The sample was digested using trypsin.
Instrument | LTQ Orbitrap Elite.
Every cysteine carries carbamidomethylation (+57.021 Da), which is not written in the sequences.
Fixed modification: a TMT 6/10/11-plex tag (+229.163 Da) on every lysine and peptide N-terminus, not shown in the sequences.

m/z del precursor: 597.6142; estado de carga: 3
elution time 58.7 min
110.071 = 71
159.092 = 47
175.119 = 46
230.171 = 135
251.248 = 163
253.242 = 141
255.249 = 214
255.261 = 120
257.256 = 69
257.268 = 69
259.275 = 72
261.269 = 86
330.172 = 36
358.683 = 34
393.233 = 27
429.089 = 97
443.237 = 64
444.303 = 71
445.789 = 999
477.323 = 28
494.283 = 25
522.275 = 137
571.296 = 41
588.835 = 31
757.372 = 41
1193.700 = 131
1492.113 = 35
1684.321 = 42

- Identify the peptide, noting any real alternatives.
  YEHGTGCWQGPNR, confident

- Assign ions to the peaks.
  522.28,b2
230.17,cleaved tag
110.07,immonium H
443.24,y4
159.09,immonium W
175.12,y1
571.30,y5
757.37,y6
330.17,b3++
358.68,b4++
393.23,b1
494.28,a2

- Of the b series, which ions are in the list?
  b1, b2, b3 and b4.

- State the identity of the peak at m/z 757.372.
  Ion: y6. m/z: 757.372. Corresponds to the last 6 residues (WQGPNR), charge 1+.